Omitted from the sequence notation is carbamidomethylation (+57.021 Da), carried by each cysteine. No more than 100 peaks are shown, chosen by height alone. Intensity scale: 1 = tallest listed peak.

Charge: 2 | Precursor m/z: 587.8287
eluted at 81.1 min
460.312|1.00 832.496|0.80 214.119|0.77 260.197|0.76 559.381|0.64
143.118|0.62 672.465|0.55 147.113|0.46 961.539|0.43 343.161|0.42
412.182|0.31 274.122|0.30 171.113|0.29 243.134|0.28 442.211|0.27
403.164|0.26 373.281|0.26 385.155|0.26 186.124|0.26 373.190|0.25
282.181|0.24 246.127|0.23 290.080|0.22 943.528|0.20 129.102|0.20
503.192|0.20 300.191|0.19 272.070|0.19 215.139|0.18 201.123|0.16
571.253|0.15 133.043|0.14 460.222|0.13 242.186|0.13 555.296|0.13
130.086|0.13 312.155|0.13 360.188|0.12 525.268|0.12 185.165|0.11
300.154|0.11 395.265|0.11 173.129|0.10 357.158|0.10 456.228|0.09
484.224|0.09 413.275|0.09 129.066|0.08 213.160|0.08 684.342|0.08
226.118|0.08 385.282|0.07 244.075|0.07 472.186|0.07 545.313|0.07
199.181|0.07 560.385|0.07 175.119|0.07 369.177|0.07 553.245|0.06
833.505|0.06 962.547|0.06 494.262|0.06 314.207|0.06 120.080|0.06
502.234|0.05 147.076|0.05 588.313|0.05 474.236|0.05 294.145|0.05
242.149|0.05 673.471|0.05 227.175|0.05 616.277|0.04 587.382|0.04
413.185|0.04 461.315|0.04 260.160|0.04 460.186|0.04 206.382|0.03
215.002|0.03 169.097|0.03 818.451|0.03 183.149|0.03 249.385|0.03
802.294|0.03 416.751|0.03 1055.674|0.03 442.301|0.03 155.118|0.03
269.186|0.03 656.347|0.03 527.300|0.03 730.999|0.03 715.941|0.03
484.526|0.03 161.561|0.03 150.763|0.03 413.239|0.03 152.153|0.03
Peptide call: [Carbamyl]-GLECLVSILK
Conf.: confident, 99%
Modifications: carbamylation on the N-terminus; Theoretical neutral mass: 1173.6427 Da; Precursor mass error: +0.1 ppm
Peak identities: 129.102 = y1-H2O, 130.086 = y1-NH3, 133.043 = immonium C(cam), 147.113 = y1, 173.129 = internal SI-CO, 185.165 = internal LV-CO, 186.124 = a2, 199.181 = internal IL-CO, 201.123 = internal SI, 213.160 = internal LV, 214.119 = b2, 215.139 = internal LE-CO, 227.175 = internal IL, 242.186 = y2-H2O, 243.134 = internal LE, 246.127 = internal CL-CO, 260.197 = y2, 272.070 = internal EC-H2O, 274.122 = internal CL, 282.181 = internal LVS-H2O, 290.080 = internal EC, 300.191 = internal LVS, 314.207 = internal SIL, 343.161 = b3, 373.190 = internal CLV, 373.281 = y3, 385.155 = internal LEC-H2O, 403.164 = internal LEC, 413.275 = internal LVSI, 416.751 = y7^2, 442.301 = y4-H2O, 460.222 = internal CLVS, 460.312 = y4, 461.315 = y4+i, 502.234 = internal ECLV, 503.192 = b4, 559.381 = y5, 560.385 = y5+i, 616.277 = b5, 672.465 = y6, 673.471 = y6+i, 832.496 = y7, 833.505 = y7+i, 943.528 = y8-H2O, 961.539 = y8, 962.547 = y8+i

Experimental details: Sample source (organism): Homo sapiens. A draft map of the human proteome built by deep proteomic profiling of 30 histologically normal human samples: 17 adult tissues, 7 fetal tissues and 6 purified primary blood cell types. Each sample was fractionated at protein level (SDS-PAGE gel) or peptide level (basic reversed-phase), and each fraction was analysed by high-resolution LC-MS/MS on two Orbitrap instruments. Experimental condition: clinical group: histologically normal; time: adult; material: monocytes; extract: basic reversed-phase peptide fractionation; method: basic reversed-phase fractionation, LTQ Orbitrap Elite; fraction: 05. Digestion of the proteins employed trypsin. These are HCD spectra.